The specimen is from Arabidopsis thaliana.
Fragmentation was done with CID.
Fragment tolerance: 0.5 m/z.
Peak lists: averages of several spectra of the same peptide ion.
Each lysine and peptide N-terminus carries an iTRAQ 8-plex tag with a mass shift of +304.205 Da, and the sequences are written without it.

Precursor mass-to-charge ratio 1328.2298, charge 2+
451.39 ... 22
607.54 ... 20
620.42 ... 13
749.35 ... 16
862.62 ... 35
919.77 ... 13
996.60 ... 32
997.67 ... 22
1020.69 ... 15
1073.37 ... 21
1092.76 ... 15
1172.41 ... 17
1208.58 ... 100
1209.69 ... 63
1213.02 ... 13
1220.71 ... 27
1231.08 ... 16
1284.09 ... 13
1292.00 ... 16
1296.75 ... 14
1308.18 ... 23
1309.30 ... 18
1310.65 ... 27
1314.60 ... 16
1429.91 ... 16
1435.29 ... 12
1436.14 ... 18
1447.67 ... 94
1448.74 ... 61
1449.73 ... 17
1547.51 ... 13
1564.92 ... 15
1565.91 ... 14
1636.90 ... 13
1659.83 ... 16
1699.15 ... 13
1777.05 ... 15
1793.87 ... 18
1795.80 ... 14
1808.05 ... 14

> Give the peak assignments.
y1 (451.39); y3 (607.54); y6 (996.60); y8 (1208.58); y11 (1564.92); y14 (1793.87); b3 (620.42); b4 (749.35); b5 (862.62); b6 (919.77); b7 (1020.69); b9 (1220.71); b11 (1447.67); b13 (1659.83); y14-NH3 (1777.05); b11-H2O (1429.91); y6 M+1 (997.67); y8 M+1 (1209.69); b11 M+1 (1448.74); y11 M+1 (1565.91)

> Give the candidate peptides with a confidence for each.
MLAEIGTAENIPDFIEGVK (confidence 99%)

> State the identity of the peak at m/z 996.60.
That peak, m/z 996.60, is y6: the last 6 residues (FIEGVK), charge 1+.

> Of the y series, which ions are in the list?
y1, y3, y6, y8, y11 and y14.